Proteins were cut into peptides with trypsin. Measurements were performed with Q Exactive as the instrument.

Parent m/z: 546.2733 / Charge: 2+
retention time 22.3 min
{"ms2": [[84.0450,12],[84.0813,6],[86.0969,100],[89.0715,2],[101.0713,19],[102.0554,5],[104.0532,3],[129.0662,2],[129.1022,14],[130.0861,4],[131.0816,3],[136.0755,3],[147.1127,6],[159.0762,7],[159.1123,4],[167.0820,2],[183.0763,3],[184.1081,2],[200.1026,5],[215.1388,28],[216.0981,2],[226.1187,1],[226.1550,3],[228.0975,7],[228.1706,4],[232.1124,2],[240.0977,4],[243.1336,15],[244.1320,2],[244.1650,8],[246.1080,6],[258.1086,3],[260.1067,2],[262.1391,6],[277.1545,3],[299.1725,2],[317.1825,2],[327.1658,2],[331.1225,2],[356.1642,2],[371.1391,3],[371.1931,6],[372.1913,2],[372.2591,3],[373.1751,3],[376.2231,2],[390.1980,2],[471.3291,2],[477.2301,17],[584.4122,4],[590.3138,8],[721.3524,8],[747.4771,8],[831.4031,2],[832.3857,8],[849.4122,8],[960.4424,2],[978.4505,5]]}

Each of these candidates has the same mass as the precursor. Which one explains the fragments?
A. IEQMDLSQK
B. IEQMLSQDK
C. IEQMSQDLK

IEQMLSQDK, listed as B. Looking at matched b and y ions, we get 7 for A, 10 for B and 7 for C.

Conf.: very high, 99%
Fragment ions: Imm-E-18 84.0450; Imm-K-17 84.0813; Imm-L/I 86.0969; Imm-Q 101.0713; Imm-E 102.0554; Imm-M 104.0532; y1-18 129.1022; y1-17 130.0861; y1 147.1127; a2 215.1388; internal SQ 216.0981; internal QM-28 232.1124; internal EQ-18 240.0977; b2 243.1336; y2-18 244.1320; internal EQ 258.1086; internal QM 260.1067; y2 262.1391; internal SQD 331.1225; b3 371.1931; y3-18 372.1913; y3-17 373.1751; y3 390.1980; y4 477.2301; y5 590.3138; y6 721.3524; y7-18 831.4031; y7-17 832.3857; y7 849.4122; y8-18 960.4424; y8 978.4505
Apparently also in the isolation window: TGSVYIVKPK [z=2] - b2 159.0762; y2 244.1650; b3 246.1080; y3 372.2591; y4 471.3291; y5 584.4122; y6 747.4771